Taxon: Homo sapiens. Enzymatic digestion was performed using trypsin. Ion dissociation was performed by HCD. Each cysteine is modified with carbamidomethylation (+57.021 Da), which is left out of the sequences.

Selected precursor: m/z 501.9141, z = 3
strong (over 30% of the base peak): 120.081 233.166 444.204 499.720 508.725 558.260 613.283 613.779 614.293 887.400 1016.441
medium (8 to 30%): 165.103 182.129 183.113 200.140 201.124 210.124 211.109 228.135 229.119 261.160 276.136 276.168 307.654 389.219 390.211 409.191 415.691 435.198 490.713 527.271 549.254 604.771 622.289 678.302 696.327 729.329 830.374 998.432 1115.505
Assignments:
y2 276.168
y3 390.211
y4 527.271
y5^2 307.654
y6 729.329
y7 830.374
y7^2 415.691
y8 887.400
y8^2 444.204
y9 1016.441
y9^2 508.725
y10 1115.505
y10^2 558.260
y11^2 622.289
b2 261.160
b3 389.219
y8-H2O^2 435.198
y9-H2O 998.432
y9-H2O^2 499.720
y11-H2O^2 613.283
y11-NH3^2 613.779
b10-NH3^2 549.254
a2 233.166
internal QV-CO 200.140
internal VQ[+0.9840]-CO 201.124
internal QV 228.135
internal VQ[+0.9840] 229.119
internal FQ 276.136
F immonium 120.081
Candidates:
* LFQVQ[+0.9840]GTDSHNTR: 99%
Molecular formula: C63H98N20O23 | Monoisotopic mass: 1502.7114 Da | Error: +6.0 ppm | Intensity explained: 81% | Bond coverage: 10 of 12 | From protein: Villin-like protein (VILL, O15195) | Protein's organism: Homo sapiens | Neutral mass: 1502.720 Da